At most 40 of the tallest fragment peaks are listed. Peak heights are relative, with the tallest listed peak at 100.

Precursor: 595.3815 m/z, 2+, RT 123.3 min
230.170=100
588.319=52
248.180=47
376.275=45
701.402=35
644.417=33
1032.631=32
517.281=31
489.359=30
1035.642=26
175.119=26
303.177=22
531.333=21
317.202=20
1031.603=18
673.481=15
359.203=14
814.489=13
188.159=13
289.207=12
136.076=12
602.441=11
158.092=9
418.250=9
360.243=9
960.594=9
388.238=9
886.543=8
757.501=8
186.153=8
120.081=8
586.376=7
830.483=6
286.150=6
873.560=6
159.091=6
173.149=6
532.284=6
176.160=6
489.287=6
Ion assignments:
376.28  y1 +K[TMT6plex]
489.36  y2 +L
602.44  y3 +L
673.48  y4 +A
873.56  y6 +AE
317.20  b1 +[TMT6plex]-S
388.24  b2 +A
517.28  b3 +E
588.32  b4 +A
701.40  b5 +L
814.49  b6 +L
289.21  a1
360.24  a2
489.29  a3
586.38  precursor-H2O^2+
230.17  tag ion
Likeliest peptide: [TMT6plex]-SAEALLK[TMT6plex]
P(correct): 60%
Other contenders: [TMT6plex]-SAEAILK[TMT6plex], 35%
Mass alone cannot separate the I and L versions.
Neutral mass: 1188.748 Da

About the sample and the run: Source organism: Homo sapiens. The sample: material: lung tissue; clinical group: never-smoker lung adenocarcinoma without EGFR or ALK alteration; extract: tryptic peptides, high-pH reversed-phase fraction, global proteome; fraction: 22. The sample was digested using trypsin. Spectra were recorded on Q Exactive using HCD fragmentation.